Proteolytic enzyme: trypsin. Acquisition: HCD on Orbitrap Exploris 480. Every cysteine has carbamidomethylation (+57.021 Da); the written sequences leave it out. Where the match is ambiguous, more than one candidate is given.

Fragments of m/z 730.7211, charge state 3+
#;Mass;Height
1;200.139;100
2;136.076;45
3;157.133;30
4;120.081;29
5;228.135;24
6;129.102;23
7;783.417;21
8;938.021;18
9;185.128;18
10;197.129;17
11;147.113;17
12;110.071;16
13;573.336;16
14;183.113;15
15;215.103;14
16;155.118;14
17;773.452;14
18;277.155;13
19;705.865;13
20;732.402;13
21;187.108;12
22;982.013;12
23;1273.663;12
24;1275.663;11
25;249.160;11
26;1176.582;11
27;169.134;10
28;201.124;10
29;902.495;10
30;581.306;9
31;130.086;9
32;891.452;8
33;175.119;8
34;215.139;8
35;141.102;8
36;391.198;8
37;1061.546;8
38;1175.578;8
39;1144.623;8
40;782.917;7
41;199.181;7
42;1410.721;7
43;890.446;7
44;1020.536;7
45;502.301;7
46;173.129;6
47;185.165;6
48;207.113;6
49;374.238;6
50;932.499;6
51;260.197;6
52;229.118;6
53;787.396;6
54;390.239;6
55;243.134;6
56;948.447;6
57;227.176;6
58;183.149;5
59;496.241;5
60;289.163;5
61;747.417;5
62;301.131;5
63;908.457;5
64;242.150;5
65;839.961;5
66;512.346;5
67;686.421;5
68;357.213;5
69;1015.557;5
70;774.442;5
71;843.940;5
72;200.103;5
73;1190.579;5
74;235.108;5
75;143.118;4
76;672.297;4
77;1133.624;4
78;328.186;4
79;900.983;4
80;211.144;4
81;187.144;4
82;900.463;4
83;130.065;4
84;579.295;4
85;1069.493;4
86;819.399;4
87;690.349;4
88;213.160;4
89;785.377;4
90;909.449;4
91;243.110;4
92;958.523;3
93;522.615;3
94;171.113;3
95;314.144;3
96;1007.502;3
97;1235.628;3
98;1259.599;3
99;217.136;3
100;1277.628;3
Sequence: NIYLLYHEELESLAQNIK
Conf.: very strong, 99%
Mods: none | Formula: C100H156N24O31 | Calculated mass: 2189.1368 Da | Matched intensity: 42% | Bond coverage: 16 of 17 | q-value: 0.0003
Peak assignments:
200.14: a2
136.08: imm Y
228.14: b2
129.10: y1-H2O
147.11: y1
110.07: imm H
573.34: y5
773.45: y7
705.87: y12++
982.01: y16++
1273.66: y11
1176.58: b9 M+1
902.50: y8
130.09: y1-NH3
391.20: b3
1175.58: b9
1144.62: y10
1410.72: y12
502.30: y4
374.24: y3
260.20: y2
787.40: y13++
390.24: int IYL
686.42: y6
357.21: y3-NH3
843.94: y14++
314.14: int AQN